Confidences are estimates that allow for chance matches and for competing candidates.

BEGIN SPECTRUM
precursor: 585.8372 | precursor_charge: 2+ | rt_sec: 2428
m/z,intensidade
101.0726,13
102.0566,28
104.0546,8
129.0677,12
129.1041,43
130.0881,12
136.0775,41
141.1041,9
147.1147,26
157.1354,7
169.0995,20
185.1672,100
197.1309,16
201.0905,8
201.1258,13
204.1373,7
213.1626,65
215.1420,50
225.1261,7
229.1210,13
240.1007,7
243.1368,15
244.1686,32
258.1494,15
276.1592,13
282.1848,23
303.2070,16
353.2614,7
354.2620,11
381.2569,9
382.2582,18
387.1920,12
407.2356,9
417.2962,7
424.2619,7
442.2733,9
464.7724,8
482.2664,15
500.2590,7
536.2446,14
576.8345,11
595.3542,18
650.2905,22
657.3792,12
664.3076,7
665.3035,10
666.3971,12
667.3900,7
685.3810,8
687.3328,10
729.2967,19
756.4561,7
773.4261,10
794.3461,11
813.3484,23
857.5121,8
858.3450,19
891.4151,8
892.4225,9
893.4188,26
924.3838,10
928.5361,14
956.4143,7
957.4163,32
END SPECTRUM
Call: ELATVHLYPK
P(correct): 0.99
Modifications: none
Molecular formula: C55H87N13O15
Mass error: +13.1 ppm
Matched intensity: 29%
From protein: Peptidase (CNY62_04245, A0A1D2LLM6)
Residues: 176-185
Species: Brochothrix thermosphacta
Residues whose order the peaks leave open: E1-L2, A3-T4, H6-L7
Labelled peaks: {"102.0566": "a1", "129.1041": "y1-H2O", "130.0881": "y1-NH3", "136.0775": "imm. Y", "147.1147": "y1", "215.1420": "a2", "225.1261": "b2-H2O", "243.1368": "b2", "244.1686": "y2", "407.2356": "y3", "464.7724": "y8++", "576.8345": "parent-H2O++", "657.3792": "y5", "756.4561": "y6", "928.5361": "y8"}

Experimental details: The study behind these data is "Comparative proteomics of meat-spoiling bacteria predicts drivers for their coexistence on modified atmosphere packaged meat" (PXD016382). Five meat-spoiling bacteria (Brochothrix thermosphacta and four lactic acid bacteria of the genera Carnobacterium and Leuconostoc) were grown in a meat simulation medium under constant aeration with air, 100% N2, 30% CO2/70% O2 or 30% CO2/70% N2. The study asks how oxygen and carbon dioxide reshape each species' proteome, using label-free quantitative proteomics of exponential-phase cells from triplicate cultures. Sample details: material: bacterial cells; medium: meat simulation medium; time: exponential growth phase. Proteolysis was carried out with trypsin. Instrument used: Q Exactive HF-X. Fragmentation used: HCD.